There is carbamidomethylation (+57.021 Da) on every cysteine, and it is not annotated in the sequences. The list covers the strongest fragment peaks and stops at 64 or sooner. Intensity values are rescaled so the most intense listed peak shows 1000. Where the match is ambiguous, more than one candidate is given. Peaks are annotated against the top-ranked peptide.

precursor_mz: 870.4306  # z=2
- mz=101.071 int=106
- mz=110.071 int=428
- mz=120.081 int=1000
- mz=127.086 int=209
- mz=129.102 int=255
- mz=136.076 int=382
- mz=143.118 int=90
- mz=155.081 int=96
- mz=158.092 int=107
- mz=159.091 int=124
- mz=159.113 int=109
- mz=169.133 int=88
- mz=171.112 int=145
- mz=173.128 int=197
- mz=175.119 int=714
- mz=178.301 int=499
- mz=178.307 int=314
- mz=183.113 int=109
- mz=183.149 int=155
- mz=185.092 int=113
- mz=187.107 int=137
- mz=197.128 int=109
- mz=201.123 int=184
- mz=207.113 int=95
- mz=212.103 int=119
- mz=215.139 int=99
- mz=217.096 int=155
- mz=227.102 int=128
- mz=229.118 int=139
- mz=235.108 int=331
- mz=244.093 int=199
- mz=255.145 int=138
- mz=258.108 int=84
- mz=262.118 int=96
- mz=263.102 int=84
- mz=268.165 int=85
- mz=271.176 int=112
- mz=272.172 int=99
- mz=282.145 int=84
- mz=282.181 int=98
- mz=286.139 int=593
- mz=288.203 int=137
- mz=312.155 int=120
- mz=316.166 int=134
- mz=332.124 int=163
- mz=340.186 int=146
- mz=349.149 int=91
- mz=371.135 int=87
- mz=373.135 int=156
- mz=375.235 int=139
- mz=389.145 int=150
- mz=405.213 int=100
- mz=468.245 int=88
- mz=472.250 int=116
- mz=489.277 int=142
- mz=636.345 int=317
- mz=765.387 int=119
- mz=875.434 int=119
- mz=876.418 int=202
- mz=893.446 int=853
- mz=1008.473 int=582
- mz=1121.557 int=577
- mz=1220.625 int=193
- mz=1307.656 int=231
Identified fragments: imm Q (101.071) | imm F (120.081) | a2 (143.118) | y1-NH3 (158.092) | SV-CO internal (159.113) | b2 (171.112) | SI-CO internal (173.128) | y1 (175.119) | SI-H2O internal (183.113) | SV internal (187.107) | SI internal (201.123) | FS-CO internal (207.113) | FS-H2O internal (217.096) | ID internal (229.118) | FS internal (235.108) | DQ internal (244.093) | QE internal (258.108) | FN internal (262.118) | DF internal (263.102) | y2-NH3 (271.176) | b3 (286.139) | y2 (288.203) | FNS internal (349.149) | DQE internal (373.135) | y3 (375.235) | y4-NH3 (472.250) | y4 (489.277) | y5 (636.345) | y6 (765.387) | y7-H2O (875.434) | y7-NH3 (876.418) | y7 (893.446) | y8 (1008.473) | y9 (1121.557) | y10 (1220.625) | y11 (1307.656)
Proposed sequence: LGDFSVIDQEFNSIR [99%]
PTMs: none
Molecular formula: C77H118N20O26
Precursor error: -3.4 ppm
Protein: SHSP domain-containing protein (O3P69_002130, A0AAW0V4Z8)
Residues: 11-25
Protein's organism: Scylla paramamosain
Observed mass: 1738.847 Da
Residues the ladder does not order: L1-G2

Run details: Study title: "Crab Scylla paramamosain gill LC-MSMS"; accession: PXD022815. The sample was obtained from Scylla paramamosain. Label-free proteomics of mud crab gills to study responses to low (5 ppt) and high (33 ppt) salinity compared with 25 ppt control, after 6 hours and 10 days of exposure. Three individuals per group were sampled. Protein cleavage by trypsin. Fragment spectra were generated by HCD and measured on Orbitrap Fusion Lumos.